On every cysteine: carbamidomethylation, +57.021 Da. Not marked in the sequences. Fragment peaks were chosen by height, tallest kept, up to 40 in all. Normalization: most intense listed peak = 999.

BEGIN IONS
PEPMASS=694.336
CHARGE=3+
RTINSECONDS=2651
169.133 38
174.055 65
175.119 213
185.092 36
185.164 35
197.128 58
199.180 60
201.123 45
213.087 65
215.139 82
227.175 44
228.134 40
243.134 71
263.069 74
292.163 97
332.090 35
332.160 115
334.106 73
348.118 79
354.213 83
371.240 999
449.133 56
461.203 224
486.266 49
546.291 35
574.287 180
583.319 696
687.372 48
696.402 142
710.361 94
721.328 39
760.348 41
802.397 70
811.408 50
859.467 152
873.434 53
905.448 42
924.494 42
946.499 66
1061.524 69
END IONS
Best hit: IW[Dioxidation]ELIDAM[Oxidation]DSYIPDPVR
Confidence: good
PTMs: dioxidation on W2 and oxidation on M8
Formula: C93H141N21O31S
Cleavages seen: 14 of 16
Species: Coprothermobacter proteolyticus
Neutral mass: 2079.986 Da
Residues whose order the peaks leave open: I1-W2, P15-V16
Matched peaks: 175.119 y1 | 371.240 y3 | 486.266 y4 | 583.319 y5 | 292.163 y5^2+ | 696.402 y6 | 859.467 y7 | 946.499 y8 | 1061.524 y9 | 332.160 b2 | 461.203 b3 | 574.287 b4 | 687.372 b5 | 802.397 b6 | 873.434 b7 | 354.213 y3-17 | 546.291 a4 | 169.133 internal-PV-28 | 185.092 internal-PD-28 | 197.128 internal-PV | 199.180 internal-LI-28 | 213.087 internal-PD | 215.139 internal-EL-28 | 227.175 internal-LI | 243.134 internal-EL | 263.069 internal-M[Oxidation]D | 334.106 internal-DAM[Oxidation] | 348.118 internal-W[Dioxidation]E | 449.133 internal-DAM[Oxidation]D

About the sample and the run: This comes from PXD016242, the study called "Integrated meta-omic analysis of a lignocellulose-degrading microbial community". The sample: organism: SEM1b microbial consortium (Ruminiclostridium thermocellum, Coprothermobacter proteolyticus, Methanothermobacter thermautotrophicus and others); material: cells from culture; medium: spruce cellulose medium; time: 18 h. Proteins were cut into peptides with trypsin. Spectra from Q Exactive, fragmentation method HCD.